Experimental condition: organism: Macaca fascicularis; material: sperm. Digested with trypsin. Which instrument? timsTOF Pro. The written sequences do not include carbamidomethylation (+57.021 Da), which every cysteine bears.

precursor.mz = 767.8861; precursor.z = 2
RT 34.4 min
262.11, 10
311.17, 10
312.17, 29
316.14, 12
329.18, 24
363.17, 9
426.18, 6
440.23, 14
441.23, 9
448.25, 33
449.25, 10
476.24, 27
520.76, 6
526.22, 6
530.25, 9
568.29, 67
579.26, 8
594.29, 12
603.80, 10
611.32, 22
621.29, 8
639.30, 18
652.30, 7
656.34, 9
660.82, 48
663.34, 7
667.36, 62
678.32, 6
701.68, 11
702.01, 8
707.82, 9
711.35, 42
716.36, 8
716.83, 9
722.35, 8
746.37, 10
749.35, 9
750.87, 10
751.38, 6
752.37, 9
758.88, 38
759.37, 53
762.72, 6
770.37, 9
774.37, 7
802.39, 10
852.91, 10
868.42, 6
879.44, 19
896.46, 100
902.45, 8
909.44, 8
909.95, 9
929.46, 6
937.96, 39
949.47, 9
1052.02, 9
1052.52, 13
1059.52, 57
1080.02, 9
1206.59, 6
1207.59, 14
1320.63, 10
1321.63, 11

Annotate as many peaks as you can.
262.11 [NF internal], 311.17 [b3-18], 312.17 [y2], 329.18 [b3], 363.17 [TNF internal], 440.23 [y3], 448.25 [a4], 476.24 [b4], 568.29 [y4], 603.80 [y9(2+)], 611.32 [a5], 621.29 [b5-18], 639.30 [b5], 652.30 [y10-17(2+)], 660.82 [y10(2+)], 667.36 [y5], 711.35 [y11(2+)], 749.35 [b6-18], 751.38 [y6-17], 758.88 [precursor-18(2+)], 759.37 [precursor-17(2+)], 868.42 [b7], 879.44 [y7-17], 896.46 [y7], 949.47 [b8-18], 1059.52 [y8], 1206.59 [y9], 1320.63 [y10], 1321.63 [y10+i]

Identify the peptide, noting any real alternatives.
LTNFYQTVQQHR
Certainty: near certain

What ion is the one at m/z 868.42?
The ion at m/z 868.42 is b7, corresponding to the first 7 residues (LTNFYQT), charge 1+.

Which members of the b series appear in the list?
b3, b4, b5 and b7.